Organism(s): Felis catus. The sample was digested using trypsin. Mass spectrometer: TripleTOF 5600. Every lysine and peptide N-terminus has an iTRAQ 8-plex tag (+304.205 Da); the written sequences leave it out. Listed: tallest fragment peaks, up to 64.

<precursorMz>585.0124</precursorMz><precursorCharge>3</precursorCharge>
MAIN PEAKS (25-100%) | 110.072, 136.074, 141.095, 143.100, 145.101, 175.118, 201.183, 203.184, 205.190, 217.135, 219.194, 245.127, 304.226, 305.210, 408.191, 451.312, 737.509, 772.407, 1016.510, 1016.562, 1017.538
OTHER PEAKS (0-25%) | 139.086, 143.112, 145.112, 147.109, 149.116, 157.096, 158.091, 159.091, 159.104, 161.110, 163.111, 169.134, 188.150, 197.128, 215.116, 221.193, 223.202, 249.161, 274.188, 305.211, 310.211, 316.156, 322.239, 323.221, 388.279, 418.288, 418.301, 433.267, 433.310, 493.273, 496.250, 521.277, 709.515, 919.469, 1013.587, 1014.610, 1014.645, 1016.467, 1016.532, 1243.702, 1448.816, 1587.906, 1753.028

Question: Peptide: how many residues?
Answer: 9 residues.

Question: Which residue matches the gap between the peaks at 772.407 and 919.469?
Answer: Gap: 147.062 | Match: phenylalanine (F) | Residue mass: 147.068

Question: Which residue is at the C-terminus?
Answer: Arginine, written R.

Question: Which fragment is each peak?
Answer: 175.118: y1, 496.250: y4, 772.407: y6, 919.469: y7, 1016.510: y8, 737.509: b1, 158.091: y1-NH3, 215.116: y2-NH3, 316.156: y3-NH3, 709.515: a1, 1753.028: prec, 408.191: internal PFY, 521.277: internal PFYL, 136.074: imm Y, 305.211: intact tag

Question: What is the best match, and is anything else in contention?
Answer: {"KPFYLYTGR": 0.99}

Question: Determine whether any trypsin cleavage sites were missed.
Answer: None were missed.